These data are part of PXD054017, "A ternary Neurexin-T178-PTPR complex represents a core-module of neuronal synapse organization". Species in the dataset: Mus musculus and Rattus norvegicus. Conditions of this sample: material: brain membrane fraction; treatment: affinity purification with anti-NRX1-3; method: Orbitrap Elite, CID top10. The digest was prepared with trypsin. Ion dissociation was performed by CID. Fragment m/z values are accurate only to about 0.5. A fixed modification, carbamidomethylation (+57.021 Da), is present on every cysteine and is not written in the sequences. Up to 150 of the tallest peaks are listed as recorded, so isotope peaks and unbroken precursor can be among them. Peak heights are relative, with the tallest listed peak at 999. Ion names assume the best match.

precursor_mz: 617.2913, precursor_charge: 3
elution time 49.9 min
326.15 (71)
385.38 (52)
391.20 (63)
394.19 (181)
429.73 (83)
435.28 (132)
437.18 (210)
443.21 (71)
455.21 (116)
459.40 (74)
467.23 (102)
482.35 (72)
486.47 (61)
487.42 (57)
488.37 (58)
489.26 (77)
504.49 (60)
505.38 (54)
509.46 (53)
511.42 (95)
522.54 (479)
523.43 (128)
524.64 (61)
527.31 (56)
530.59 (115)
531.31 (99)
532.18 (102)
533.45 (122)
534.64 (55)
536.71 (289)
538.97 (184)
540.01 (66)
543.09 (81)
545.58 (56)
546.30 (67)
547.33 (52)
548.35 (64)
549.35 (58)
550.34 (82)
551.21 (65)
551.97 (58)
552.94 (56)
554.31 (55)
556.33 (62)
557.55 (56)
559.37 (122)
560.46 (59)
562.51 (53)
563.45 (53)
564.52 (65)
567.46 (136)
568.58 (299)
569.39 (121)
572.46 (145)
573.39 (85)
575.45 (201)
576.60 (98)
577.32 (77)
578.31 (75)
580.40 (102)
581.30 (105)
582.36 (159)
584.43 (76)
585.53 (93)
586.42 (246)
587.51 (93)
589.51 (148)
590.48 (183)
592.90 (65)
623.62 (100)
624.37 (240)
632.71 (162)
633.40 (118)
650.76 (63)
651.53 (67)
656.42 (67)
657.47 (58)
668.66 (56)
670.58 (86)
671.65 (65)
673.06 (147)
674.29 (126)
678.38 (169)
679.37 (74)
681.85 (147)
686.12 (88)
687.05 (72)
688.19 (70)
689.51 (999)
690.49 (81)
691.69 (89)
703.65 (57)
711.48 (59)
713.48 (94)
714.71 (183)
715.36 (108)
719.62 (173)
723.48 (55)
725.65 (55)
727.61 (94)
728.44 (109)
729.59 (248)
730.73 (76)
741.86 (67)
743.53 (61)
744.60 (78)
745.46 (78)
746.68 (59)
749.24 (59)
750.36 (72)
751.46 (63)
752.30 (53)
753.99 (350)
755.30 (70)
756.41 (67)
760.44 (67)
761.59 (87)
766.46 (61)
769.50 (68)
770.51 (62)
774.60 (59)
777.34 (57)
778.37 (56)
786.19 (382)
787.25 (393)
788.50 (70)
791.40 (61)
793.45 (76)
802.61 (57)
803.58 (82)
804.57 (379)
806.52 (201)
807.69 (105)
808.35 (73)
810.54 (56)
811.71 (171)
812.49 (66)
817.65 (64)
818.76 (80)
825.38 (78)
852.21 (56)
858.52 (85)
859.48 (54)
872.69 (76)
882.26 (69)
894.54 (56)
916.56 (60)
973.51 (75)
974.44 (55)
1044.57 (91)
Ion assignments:
* 689.51 = y11²⁺
* 787.25 = y6
* 804.57 = y13²⁺
* 753.99 = y12²⁺
* 586.42 = b5
* 575.45 = y4
* 576.60 = y4 13C
* 511.42 = y8²⁺
* 587.51 = b5 13C
* 858.52 = y7
* 429.73 = y7²⁺
* 859.48 = y7 13C
Hits:
#1 ELTELQDYAPDYQHK (prob. 0.99)
Modifications: none | Bonds covered: 8 of 14 | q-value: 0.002 | Protein match: Reticulon-4 receptor-like 1 (Rtn4rl1, Q8K0S5) | Protein's organism: Mus musculus